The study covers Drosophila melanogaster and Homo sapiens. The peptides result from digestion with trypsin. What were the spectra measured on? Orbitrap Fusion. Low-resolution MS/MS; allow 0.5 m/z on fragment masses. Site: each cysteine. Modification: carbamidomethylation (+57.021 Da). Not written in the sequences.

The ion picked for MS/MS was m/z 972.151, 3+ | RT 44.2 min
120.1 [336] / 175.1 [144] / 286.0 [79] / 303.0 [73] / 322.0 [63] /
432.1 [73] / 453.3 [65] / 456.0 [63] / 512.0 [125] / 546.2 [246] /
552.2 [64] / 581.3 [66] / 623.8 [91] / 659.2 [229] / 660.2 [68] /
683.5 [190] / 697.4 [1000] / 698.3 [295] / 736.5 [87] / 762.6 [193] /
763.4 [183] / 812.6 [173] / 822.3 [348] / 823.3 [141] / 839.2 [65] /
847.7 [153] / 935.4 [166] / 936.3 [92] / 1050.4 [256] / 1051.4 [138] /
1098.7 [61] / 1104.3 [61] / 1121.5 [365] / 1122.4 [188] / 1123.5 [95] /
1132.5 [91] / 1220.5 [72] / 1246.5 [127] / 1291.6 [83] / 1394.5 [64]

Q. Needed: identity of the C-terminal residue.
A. R (arginine).

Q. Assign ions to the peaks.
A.
ion	m/z
y1	175.1
y2	303.0
y3	432.1
y4	546.2
y5	659.2
y6	822.3
y7	935.4
y8	1050.4
y9	1121.5
y10	1220.5
y11	1291.6
b3	322.0
b4	453.3
b5	552.2
b11	1132.5
b12	1246.5
b12(2+)	623.8
b13(2+)	697.4
b14(2+)	762.6
b15(2+)	812.6
b16(2+)	847.7
y2-NH3	286.0
a6	581.3
F immonium	120.1
y5 isotope	660.2
y6 isotope	823.3
y7 isotope	936.3
y8 isotope	1051.4
y9 isotope	1122.4

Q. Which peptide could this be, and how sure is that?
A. [-17.0265]-QLPMVGPHFAANFMVAVADLYLNEQR [secure, 99%]

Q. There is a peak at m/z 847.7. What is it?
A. That's b16(2+) at m/z 847.7, in other words the first 16 residues (QLPMVGPHFAANFMVA), charge 2+.

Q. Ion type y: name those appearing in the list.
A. y1, y2, y3, y4, y5, y6, y7, y8, y9, y10 and y11.

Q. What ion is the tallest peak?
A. You are looking at b13(2+) at m/z 697.4, which corresponds to the first 13 residues (QLPMVGPHFAANF), charge 2+.